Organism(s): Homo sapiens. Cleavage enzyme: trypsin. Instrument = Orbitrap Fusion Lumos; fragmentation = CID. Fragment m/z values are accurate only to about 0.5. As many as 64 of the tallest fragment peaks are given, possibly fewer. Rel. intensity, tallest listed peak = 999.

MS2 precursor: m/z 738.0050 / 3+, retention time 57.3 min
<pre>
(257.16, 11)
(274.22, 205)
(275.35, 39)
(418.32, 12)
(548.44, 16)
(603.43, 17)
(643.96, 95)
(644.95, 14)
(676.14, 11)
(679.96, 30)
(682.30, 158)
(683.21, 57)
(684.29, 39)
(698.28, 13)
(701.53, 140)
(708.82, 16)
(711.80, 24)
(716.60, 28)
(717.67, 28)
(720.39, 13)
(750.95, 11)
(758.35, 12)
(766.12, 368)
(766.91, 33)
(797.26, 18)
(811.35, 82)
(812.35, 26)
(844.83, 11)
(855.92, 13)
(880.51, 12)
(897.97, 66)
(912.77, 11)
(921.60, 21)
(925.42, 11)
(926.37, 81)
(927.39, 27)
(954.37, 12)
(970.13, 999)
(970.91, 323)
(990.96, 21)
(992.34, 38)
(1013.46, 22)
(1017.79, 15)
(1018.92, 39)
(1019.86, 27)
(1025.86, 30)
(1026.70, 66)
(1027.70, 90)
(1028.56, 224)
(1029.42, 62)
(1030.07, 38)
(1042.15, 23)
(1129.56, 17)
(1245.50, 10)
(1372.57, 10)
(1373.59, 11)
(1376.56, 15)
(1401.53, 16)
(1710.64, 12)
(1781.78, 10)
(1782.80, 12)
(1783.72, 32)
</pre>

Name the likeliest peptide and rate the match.
[TMTpro]-IEC[Methylthio]DDK[TMTpro]GDGSC[Methylthio]DVR (0.99)

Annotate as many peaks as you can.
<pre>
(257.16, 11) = unknown
(274.22, 205) = y2
(275.35, 39) = unknown
(418.32, 12) = unknown
(548.44, 16) = unknown
(603.43, 17) = unknown
(643.96, 95) = y9^2+
(644.95, 14) = unknown
(676.14, 11) = unknown
(679.96, 30) = b6^2+
(682.30, 158) = y6
(683.21, 57) = y6 13C
(684.29, 39) = unknown
(698.28, 13) = unknown
(701.53, 140) = y10^2+
(708.82, 16) = unknown
(711.80, 24) = unknown
(716.60, 28) = unknown
(717.67, 28) = unknown
(720.39, 13) = unknown
(750.95, 11) = unknown
(758.35, 12) = unknown
(766.12, 368) = b8^2+
(766.91, 33) = unknown
(797.26, 18) = y7
(811.35, 82) = b4
(812.35, 26) = b4 13C
(844.83, 11) = unknown
(855.92, 13) = unknown
(880.51, 12) = unknown
(897.97, 66) = y13^2+
(912.77, 11) = unknown
(921.60, 21) = unknown
(925.42, 11) = unknown
(926.37, 81) = b5
(927.39, 27) = b5 13C
(954.37, 12) = unknown
(970.13, 999) = b12^2+
(970.91, 323) = unknown
(990.96, 21) = unknown
(992.34, 38) = unknown
(1013.46, 22) = unknown
(1017.79, 15) = unknown
(1018.92, 39) = unknown
(1019.86, 27) = unknown
(1025.86, 30) = unknown
(1026.70, 66) = unknown
(1027.70, 90) = unknown
(1028.56, 224) = unknown
(1029.42, 62) = unknown
(1030.07, 38) = unknown
(1042.15, 23) = unknown
(1129.56, 17) = unknown
(1245.50, 10) = unknown
(1372.57, 10) = unknown
(1373.59, 11) = unknown
(1376.56, 15) = unknown
(1401.53, 16) = unknown
(1710.64, 12) = unknown
(1781.78, 10) = unknown
(1782.80, 12) = unknown
(1783.72, 32) = unknown
</pre>

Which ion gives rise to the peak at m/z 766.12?
m/z 766.12 is due to b8^2+, that is, the first 8 residues (IECDDKGD), charge 2+.

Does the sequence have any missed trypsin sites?
1 (after K6).

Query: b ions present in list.
b4, b5, b6, b8 and b12.

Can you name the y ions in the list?
y2, y6, y7, y9, y10 and y13.